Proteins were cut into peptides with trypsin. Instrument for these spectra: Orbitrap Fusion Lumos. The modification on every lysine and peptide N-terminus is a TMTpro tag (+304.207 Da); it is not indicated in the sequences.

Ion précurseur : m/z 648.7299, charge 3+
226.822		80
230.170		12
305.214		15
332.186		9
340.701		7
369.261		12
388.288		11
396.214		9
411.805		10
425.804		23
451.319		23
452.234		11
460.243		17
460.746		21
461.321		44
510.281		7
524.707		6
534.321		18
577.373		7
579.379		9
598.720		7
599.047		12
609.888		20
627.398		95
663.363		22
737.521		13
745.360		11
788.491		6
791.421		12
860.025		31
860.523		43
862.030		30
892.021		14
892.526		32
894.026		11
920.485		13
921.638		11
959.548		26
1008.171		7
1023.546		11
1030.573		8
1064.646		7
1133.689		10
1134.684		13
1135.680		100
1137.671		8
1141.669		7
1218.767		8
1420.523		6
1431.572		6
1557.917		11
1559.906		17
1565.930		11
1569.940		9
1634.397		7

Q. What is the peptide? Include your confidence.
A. KIAPAEM[Oxidation]QK
Estimated probability: 0.99

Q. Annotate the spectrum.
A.
parent-CH4SO^3+ 627.398
b3^2+ 461.321
y6-CH4SO 959.548
y1 451.319
b2^2+ 425.804
b6^2+ 609.888
cleaved tag 305.214
b1 737.521
b1^2+ 369.261
b3 921.638
y6 1023.546
y2 579.379
b6 1218.767

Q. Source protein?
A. Lipoprotein (Bd2032, Q6MLH8), residues 64 to 72.

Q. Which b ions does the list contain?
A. b1, b2, b3 and b6.